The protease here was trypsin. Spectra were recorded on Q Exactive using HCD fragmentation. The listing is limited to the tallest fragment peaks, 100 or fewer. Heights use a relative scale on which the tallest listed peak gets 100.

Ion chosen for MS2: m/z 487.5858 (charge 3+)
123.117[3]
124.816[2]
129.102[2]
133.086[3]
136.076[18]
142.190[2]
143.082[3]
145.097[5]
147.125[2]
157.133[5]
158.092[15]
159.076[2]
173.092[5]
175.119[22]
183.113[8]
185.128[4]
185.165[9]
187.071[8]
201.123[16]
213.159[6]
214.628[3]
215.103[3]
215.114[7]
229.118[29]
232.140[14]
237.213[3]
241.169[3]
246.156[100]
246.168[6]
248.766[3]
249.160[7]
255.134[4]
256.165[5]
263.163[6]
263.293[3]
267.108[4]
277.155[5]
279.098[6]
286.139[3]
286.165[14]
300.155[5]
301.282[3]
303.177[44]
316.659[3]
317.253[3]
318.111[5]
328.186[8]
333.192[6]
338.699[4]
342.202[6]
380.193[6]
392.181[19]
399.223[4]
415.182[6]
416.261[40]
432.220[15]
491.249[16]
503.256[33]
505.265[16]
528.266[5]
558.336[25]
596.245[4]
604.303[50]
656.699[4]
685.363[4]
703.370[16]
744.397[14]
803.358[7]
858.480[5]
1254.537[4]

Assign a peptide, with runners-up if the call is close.
LDLVDAMVTAADAR
ID confidence: 99%
Lower-ranked matches: n/a

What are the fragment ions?
AA internal 143.08
TA-CO internal 145.10
y1-NH3 158.09
DA-CO internal 159.08
TA internal 173.09
y1 175.12
LV-CO internal 185.17
DA internal 187.07
a2 201.12
LV internal 213.16
VD internal 215.10
b2 229.12
y2 246.16
VDA internal 286.14
DAM internal 318.11
DLV internal 328.19
b3 342.20
LVDA internal 399.22
y4 432.22
y5 503.26
y6 604.30
y7-H2O 685.36
y7 703.37

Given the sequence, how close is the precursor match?
Expected m/z 487.5853; deviation +1.0 ppm.

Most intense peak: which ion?
m/z 246.156 is y2: the last 2 residues (AR), charge 1+.